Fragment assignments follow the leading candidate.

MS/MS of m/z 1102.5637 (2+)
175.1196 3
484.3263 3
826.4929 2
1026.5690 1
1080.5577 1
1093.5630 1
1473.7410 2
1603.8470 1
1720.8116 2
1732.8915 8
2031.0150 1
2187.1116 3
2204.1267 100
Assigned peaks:
mz,ion
175.12,y1 +R
484.33,y4 +PIV
826.49,y7 +GRE
1026.57,y9 +AE
1603.85,y14
1732.89,y15 +E
1720.81,b16
1473.74,y13-NH3
1093.56,p-H2O++
2204.13,p
Proposed sequence: ALTADEITAYEAEGREPIVR (prob. 0.90)
Modifications: none
Calculated mass: 2203.1121 Da
Bond coverage: 6 of 19
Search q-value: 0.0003
Order not fixed by the main ion series: A1-D5, I7-E11, A12-E13, G14-E16, P17-V19

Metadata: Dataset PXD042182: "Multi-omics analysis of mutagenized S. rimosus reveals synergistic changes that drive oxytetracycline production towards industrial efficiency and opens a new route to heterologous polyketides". The sample comes from Streptomyces rimosus subsp. rimosus. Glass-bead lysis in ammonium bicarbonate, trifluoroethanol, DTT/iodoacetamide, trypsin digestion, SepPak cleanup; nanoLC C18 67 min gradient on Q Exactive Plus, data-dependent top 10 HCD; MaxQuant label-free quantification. Conditions of this sample: material: cells. Digested with trypsin. These are deconvoluted peaks, so an ion of higher charge, the precursor included, can appear at its 1+ m/z.